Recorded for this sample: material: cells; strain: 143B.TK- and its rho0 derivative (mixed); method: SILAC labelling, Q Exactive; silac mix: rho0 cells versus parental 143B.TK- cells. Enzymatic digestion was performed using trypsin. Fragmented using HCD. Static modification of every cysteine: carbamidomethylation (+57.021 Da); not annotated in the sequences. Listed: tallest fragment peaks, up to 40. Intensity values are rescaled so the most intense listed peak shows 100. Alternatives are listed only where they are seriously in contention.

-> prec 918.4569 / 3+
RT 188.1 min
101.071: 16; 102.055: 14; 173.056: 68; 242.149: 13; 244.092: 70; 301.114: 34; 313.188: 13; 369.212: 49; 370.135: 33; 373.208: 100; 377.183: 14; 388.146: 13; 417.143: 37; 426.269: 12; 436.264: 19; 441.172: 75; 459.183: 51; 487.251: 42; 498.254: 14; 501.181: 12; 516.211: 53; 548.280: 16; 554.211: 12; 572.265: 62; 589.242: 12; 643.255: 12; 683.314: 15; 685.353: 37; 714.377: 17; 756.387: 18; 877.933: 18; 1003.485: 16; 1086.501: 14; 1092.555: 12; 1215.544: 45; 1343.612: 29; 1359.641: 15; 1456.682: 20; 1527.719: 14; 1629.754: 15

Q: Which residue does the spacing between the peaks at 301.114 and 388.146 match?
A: Peak-to-peak difference 87.032; matches serine (S), residue mass 87.032.

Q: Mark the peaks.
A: y_3 +PEK 373.208; y_4 +N 487.251; y_6 +NI 714.377; y_9 +DQE 1086.501; y_10 +E 1215.544; y_11 +Q 1343.612; y_12 +L 1456.682; y_13 +A 1527.719; b_1 +[Carbamyl]-E 173.056; b_2 +A 244.092; b_3 +G 301.114; b_4 +S 388.146; b_5 +A 459.183; b_6 +L 572.265; b_7 +L 685.353; b_8 +A 756.387; b_4-H2O 370.135; b_5-H2O 441.172; int(LQ) 242.149; int(ALQ) 313.188; int(LALQ) 426.269; imm. Q 101.071; imm. E 102.055

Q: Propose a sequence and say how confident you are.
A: [Carbamyl]-EAGSALLALQQTALQEDQENINPEK
Match probability: 99%

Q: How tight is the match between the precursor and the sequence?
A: Since the calculated m/z is 918.4578, the error works out to -1.0 ppm.

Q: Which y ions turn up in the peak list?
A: y3, y4, y6, y9, y10, y11, y12 and y13.